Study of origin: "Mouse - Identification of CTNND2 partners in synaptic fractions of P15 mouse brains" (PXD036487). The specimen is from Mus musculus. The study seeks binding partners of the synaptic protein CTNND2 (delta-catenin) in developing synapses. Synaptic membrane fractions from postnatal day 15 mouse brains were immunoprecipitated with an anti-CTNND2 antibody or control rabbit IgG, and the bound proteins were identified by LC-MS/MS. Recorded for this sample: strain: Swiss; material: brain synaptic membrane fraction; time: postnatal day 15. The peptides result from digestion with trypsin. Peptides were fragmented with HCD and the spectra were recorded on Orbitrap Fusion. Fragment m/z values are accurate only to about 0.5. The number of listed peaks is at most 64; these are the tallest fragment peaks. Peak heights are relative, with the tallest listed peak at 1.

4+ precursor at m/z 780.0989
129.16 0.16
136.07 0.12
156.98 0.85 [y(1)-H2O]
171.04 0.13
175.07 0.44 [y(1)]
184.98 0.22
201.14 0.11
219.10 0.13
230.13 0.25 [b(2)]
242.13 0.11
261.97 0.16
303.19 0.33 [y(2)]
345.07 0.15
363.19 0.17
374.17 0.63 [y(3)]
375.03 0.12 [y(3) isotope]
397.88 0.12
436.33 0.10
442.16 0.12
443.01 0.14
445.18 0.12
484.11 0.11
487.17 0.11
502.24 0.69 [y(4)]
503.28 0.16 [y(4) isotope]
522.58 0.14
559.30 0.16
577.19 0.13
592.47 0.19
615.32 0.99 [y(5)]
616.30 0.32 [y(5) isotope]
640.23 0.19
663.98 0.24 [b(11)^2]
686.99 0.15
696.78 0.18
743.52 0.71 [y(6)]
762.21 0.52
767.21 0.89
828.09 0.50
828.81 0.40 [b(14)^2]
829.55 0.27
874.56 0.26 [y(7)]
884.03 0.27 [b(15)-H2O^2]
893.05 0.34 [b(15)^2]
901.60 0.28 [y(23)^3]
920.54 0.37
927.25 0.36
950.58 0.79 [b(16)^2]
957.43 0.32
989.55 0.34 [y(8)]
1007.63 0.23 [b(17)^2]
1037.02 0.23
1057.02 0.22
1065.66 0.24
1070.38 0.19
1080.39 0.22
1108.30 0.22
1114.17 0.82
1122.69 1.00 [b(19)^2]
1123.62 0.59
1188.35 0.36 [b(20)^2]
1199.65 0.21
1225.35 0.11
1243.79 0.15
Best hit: TQWKRPSPDDDLTDEDNDDMQLQAQR 0.99
Modifications: none
Calculated mass: 3116.3741 Da
Mass error: -2.4 ppm
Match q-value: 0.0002
Protein: E3 ubiquitin-protein ligase NEDD4 (Nedd4, P46935)
Neutral mass: 3116.366 Da
Order taken from the database: T1-Q2, K4-D11, L12-D14